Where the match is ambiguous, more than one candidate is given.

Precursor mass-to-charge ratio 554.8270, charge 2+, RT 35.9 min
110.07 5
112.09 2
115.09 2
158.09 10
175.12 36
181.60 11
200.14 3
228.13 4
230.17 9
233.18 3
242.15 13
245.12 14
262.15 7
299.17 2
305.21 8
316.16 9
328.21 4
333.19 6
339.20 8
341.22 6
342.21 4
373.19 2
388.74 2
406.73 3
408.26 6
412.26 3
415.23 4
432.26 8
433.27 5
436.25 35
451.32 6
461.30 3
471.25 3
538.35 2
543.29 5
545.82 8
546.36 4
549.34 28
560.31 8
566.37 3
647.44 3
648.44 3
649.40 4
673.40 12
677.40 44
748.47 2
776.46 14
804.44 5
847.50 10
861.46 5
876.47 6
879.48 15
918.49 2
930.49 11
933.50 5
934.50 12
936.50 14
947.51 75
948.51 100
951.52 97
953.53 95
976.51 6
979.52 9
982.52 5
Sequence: (tmtpro)-MIQVASR (0.75); (tmtpro)-MLQVASR (0.20)
Peak annotations for the first candidate:
175.12 → y1
262.15 → y2
333.19 → y3
432.26 → y4
560.31 → y5
673.40 → y6
436.25 → b1
549.34 → b2
677.40 → b3
776.46 → b4
847.50 → b5
158.09 → y1-NH3
245.12 → y2-NH3
316.16 → y3-NH3
415.23 → y4-NH3
543.29 → y5-NH3
408.26 → a1
649.40 → a3
748.47 → a4
545.82 → prec-H2O 2+
299.17 → int(QVA)
341.22 → int(IQV)
412.26 → int(IQVA)
112.09 → imm(R-NH3)
305.21 → intact tag

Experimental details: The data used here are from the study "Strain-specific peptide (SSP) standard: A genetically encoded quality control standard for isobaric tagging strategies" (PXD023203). Sample source (organism): Mus musculus. Protein cleavage by trypsin. Instrument used: Orbitrap Eclipse. Fragmentation used: HCD.